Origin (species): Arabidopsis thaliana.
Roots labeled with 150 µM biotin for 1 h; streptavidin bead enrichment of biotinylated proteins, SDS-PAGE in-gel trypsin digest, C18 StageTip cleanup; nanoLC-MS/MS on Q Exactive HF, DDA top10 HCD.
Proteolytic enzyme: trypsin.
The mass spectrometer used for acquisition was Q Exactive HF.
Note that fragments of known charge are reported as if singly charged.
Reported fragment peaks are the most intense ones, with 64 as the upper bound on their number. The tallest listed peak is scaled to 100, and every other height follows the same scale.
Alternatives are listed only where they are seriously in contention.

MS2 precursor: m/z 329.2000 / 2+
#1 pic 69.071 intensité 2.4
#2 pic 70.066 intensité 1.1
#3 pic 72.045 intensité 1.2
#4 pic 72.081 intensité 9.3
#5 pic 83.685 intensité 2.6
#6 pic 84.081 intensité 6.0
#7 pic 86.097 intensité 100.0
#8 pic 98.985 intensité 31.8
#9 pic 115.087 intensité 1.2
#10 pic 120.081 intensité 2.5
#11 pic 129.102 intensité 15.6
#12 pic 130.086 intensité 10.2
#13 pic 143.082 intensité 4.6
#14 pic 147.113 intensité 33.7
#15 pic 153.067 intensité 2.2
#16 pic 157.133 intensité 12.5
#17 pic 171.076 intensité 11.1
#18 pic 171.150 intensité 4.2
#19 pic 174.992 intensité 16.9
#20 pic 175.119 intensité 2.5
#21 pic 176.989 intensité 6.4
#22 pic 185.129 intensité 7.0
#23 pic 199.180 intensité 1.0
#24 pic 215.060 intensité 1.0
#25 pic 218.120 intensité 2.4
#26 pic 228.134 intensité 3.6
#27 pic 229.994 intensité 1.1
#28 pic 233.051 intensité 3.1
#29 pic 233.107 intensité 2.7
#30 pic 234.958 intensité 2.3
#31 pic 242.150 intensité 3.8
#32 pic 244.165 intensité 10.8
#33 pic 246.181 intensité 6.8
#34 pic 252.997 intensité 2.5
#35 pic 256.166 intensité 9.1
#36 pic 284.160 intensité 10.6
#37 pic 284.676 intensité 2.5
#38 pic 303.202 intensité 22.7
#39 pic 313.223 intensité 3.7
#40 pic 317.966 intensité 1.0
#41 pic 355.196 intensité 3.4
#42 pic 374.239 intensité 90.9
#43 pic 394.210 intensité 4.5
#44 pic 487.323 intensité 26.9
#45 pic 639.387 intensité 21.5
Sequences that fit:
1. [Formyl]-AAIAGVK | moderate
Explained peaks: 147.113 y1, 246.181 y2, 303.202 y3, 374.239 y4, 487.323 y5, 244.165 y5 2+, 171.076 b2, 284.160 b3, 355.196 b4, 129.102 y1-H2O, 130.086 y1-NH3, 153.067 b2-H2O, 394.210 b5-H2O, 72.045 a1, 143.082 a2, 256.166 a3, 157.133 AI-CO internal, 185.129 AI internal, 228.134 AGV internal, 242.150 IAG internal, 72.081 imm V, 84.081 imm K-NH3, 86.097 imm L/I